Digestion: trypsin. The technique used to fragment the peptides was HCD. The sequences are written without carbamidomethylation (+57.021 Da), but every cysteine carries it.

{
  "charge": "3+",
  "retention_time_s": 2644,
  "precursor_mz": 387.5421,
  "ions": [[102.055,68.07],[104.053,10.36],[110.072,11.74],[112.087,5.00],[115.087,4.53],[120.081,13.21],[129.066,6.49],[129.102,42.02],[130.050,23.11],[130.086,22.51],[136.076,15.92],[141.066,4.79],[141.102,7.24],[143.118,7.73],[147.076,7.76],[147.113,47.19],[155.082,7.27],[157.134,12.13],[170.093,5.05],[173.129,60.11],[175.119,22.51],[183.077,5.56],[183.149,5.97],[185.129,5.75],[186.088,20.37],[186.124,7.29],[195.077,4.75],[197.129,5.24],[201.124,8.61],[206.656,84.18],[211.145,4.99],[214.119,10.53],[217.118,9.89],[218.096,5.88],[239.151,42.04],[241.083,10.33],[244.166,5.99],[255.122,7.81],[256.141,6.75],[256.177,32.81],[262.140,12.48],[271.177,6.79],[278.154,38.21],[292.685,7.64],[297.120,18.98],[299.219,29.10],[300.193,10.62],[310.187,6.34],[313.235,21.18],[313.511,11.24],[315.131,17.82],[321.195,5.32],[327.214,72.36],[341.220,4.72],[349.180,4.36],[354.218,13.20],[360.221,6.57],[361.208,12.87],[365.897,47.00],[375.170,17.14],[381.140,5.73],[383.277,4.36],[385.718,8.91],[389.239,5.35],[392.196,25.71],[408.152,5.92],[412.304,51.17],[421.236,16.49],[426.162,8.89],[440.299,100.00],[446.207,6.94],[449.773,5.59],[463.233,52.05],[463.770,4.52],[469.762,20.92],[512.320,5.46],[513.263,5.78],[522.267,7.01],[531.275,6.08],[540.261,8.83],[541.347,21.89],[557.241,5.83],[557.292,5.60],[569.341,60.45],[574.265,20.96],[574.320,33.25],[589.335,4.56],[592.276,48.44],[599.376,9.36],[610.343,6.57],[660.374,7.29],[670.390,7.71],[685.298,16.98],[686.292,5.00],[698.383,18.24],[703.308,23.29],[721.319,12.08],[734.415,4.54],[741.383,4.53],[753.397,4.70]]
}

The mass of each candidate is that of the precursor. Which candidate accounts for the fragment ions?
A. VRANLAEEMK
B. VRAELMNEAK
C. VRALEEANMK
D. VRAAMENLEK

Option C.

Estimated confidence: almost certain, 99%
Assigned peaks: 147.113 [y1], 278.154 [y2], 392.196 [y3], 463.233 [y4], 592.276 [y5], 721.319 [y6], 531.275 [y9++], 256.177 [b2], 327.214 [b3], 440.299 [b4], 569.341 [b5], 698.383 [b6], 129.102 [y1-H2O], 130.086 [y1-NH3], 375.170 [y3-NH3], 446.207 [y4-NH3], 574.265 [y5-H2O], 703.308 [y6-H2O], 522.267 [y9-H2O++], 239.151 [b2-NH3], 120.081 [b2-NH3++], 310.187 [b3-NH3], 299.219 [a3], 412.304 [a4], 541.347 [a5], 670.390 [a6], 157.134 [internal-AL-CO], 185.129 [internal-AL], 186.088 [internal-AN], 297.120 [internal-EAN-H2O], 315.131 [internal-EAN], 102.055 [imm E], 104.053 [imm M], 112.087 [imm R-NH3]